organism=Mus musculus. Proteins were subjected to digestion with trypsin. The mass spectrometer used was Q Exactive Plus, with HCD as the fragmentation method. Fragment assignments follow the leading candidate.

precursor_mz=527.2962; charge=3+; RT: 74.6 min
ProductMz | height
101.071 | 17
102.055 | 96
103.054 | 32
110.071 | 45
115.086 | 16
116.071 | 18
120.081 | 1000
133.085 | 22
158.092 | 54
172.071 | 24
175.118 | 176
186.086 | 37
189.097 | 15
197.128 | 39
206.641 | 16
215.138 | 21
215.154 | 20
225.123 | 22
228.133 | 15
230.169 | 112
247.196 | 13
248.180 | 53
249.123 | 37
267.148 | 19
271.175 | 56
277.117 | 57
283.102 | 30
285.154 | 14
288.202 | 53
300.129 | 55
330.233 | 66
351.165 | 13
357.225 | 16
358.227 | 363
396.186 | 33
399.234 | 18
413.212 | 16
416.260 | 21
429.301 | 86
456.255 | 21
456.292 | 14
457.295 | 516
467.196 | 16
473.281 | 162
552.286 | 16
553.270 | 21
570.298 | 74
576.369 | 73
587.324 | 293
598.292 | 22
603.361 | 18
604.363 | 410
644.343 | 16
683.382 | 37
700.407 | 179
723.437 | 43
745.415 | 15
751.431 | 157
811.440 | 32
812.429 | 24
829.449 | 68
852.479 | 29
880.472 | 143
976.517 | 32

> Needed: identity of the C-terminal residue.
Arginine (R).

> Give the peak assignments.
imm. Q (101.071), imm. E (102.055), imm. F (120.081), y1-NH3 (158.092), internal-NG (172.071), y1 (175.118), internal-GQ (186.086), internal-LN (228.133), whole tag (230.169), internal-FE-CO (249.123), y2-NH3 (271.175), internal-FE (277.117), internal-LNG (285.154), y2 (288.202), internal-NGQ (300.129), a1 (330.233), b1 (358.227), y3-NH3 (399.234), internal-LNGQ (413.212), y3 (416.260), a2 (429.301), y4-NH3 (456.255), b2 (457.295), y4 (473.281), y5-NH3 (570.298), a3 (576.369), y5 (587.324), b3 (604.363), y6-NH3 (683.382), y6 (700.407), a4 (723.437), b4 (751.431), y7-H2O (811.440), y7-NH3 (812.429), y7 (829.449), a5 (852.479), b5 (880.472), y8 (976.517)

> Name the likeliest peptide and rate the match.
[+229.1629]-QVFFELNGQLR, firm, 99%

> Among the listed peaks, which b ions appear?
b1, b2, b3, b4 and b5.

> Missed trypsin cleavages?
Missed cleavages: none.

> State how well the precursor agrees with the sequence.
The calculated m/z comes out at 527.2980, for an error of -3.4 ppm.